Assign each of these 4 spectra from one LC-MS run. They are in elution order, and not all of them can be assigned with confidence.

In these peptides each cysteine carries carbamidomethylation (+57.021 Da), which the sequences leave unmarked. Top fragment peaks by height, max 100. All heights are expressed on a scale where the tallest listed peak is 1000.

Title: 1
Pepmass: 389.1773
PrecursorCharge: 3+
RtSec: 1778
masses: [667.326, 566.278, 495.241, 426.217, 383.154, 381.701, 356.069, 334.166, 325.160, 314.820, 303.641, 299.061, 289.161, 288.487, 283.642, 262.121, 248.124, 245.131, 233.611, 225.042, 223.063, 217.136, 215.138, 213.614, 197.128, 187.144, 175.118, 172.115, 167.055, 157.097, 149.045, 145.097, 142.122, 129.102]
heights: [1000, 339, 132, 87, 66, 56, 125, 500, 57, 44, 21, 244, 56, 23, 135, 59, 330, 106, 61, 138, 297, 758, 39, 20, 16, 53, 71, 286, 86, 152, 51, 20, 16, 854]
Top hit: GVMITAS[+79.9663]HNR
Chance of being right: 0.99
Identified fragments: 129.10 (a2), 157.10 (b2), 175.12 (y1), 187.14 (internal IT-CO), 197.13 (internal IT-H2O), 213.61 (y3++), 215.14 (internal IT), 217.14 (internal MI-CO), 245.13 (internal MI), 248.12 (y4-H3PO4++), 283.64 (y5-H3PO4++), 289.16 (y2), 334.17 (y6-H3PO4++), 383.15 (y6++), 426.22 (y3), 495.24 (y4-H3PO4), 566.28 (y5-H3PO4), 667.33 (y6-H3PO4)

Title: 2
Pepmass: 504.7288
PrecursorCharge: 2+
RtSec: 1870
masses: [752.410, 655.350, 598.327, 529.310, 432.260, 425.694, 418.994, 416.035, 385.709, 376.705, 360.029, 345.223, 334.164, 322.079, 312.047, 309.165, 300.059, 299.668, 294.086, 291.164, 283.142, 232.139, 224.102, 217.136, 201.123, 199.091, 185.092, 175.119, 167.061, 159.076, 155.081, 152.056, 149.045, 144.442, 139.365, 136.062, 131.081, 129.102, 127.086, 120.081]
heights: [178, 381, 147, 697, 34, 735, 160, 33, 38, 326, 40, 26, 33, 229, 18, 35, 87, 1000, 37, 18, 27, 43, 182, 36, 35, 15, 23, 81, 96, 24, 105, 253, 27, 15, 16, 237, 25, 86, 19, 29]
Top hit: ASPGS[+79.9663]PSLGR
Chance of being right: 0.99
Identified fragments: 127.09 (internal PG-CO), 131.08 (a2), 155.08 (internal PG), 159.08 (b2), 175.12 (y1), 185.09 (internal SP), 201.12 (internal SL), 232.14 (y2), 299.67 (y6-H3PO4++), 322.08 (internal PGS[+79.9663]), 345.22 (y3), 376.71 (y8-H3PO4++), 425.69 (y8++), 432.26 (y4), 529.31 (y5), 598.33 (y6-H3PO4), 655.35 (y7-H3PO4), 752.41 (y8-H3PO4)

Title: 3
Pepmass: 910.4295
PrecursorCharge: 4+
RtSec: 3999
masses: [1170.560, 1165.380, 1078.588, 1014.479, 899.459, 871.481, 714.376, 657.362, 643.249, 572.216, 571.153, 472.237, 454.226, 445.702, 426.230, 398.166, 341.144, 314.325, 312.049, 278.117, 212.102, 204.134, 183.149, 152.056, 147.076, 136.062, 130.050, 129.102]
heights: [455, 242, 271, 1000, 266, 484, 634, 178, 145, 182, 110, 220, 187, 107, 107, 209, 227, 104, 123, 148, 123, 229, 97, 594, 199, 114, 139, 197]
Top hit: EDKVPGPLEIPS[+79.9663]GMEDAGPGADIIGVN[+0.9840]GQGPNLEGK
Chance of being right: 0.60
Identified fragments: 129.10 (y1-H2O), 204.13 (y2), 212.10 (internal PN), 341.14 (internal DAGP), 454.23 (b4-H2O), 472.24 (b4), 657.36 (y6), 714.38 (y7), 899.46 (y9), 1014.48 (y10), 1078.59 (b10), 1170.56 (y12)

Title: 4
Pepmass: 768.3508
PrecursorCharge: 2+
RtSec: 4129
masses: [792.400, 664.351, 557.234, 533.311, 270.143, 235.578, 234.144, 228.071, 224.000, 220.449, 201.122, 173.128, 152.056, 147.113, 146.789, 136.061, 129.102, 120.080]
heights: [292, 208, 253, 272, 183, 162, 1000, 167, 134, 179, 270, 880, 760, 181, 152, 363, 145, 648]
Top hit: SLS[+79.9663]TFQQMWISK
Chance of being right: 0.75
Other contenders: SLST[+79.9663]FQQMWISK 0.15; S[+79.9663]LSTFQQMWISK 0.05
Too few site-determining ions to place the modification firmly.
Identified fragments (top candidate): 120.08 (immonium F), 129.10 (y1-H2O), 147.11 (y1), 173.13 (a2), 201.12 (b2), 234.14 (y2), 270.14 (b3-H3PO4), 533.31 (y4), 664.35 (y5), 792.40 (y6)

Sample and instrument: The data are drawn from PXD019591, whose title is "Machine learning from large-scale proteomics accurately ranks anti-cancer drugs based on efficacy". The sample comes from Homo sapiens. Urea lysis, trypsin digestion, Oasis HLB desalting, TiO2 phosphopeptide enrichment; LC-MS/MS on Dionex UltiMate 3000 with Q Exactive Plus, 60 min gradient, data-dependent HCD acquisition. Sample conditions: material: cancer cell line. The digesting enzyme was trypsin. What were the spectra measured on? Q Exactive Plus.